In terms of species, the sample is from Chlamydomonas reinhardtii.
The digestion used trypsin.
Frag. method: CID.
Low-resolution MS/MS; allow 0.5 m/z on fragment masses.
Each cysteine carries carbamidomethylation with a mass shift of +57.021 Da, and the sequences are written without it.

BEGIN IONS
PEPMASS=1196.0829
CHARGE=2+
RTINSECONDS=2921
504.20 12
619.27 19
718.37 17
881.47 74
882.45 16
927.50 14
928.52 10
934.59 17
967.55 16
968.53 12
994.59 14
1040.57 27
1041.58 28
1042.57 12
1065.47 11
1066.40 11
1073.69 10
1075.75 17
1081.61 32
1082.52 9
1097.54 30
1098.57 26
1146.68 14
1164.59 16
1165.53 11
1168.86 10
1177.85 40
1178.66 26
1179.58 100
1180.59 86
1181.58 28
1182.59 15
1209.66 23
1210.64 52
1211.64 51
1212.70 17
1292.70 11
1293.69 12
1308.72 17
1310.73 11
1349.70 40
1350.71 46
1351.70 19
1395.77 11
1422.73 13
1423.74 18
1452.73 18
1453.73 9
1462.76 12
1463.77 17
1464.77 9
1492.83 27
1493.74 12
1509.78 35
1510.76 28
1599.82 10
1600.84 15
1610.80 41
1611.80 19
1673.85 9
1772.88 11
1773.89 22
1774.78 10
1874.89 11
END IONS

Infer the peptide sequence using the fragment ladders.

Converting the precursor at m/z 1196.0829 (2+) to neutral mass gives 2390.151 Da.

y fragments, read from the C-terminus, starting with one water and one proton (19.018):
y 504.20: +485.18 = an unread stretch
y 619.27: +115.07 = D
y 718.37: +99.10 = V
y 881.47: +163.10 = Y
y 994.59: +113.12 = L/I
y 1081.61: +87.02 = S
y 1209.66: +128.05 = K/Q
y 1308.72: +99.06 = V
y 1395.77: +87.05 = S
y 1452.73: +56.96 = G
y 1509.78: +57.05 = G
y 1610.80: +101.02 = T
y 1773.89: +163.09 = Y
y 1874.89: +101.00 = T
What is left from the last y ion to MH+: 516.27 = an unread stretch

The b ladder begins at 1.007 (a proton) and is read from the N-terminus:
b 882.45: +881.44 = an unread stretch
b 1310.73: +428.28 = an unread stretch
b 1673.85: +363.12 = an unread stretch
b 1772.88: +99.03 = V

So far the sequence reads <gap 516.27>TYTGGSV(K/Q)SLYVD<gap 485.18>, with masses in place of the unread parts. I and L are not distinguished.

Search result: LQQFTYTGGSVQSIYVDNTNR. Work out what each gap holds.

The gap of 516.27 is LQQF, calculated 516.270.
The gap of 485.18 is NTNR, calculated 485.235.
Peptide mass: 2390.150 Da (calculated).

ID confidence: very high
Assignments: 504.20 y4, 619.27 y5, 718.37 y6, 881.47 y7, 882.45 b7, 994.59 y8, 1065.47 b10-H2O, 1075.75 y19^2, 1081.61 y9, 1082.52 y9+i, 1164.59 b11-H2O, 1165.53 b11-H2O+i, 1209.66 y10, 1292.70 b12-H2O, 1293.69 b12-NH3, 1308.72 y11, 1310.73 b12, 1395.77 y12, 1452.73 y13, 1453.73 y13+i, 1492.83 b14-H2O, 1509.78 y14, 1610.80 y15, 1611.80 y15+i, 1673.85 b15, 1772.88 b16, 1773.89 y16, 1774.78 y16+i, 1874.89 y17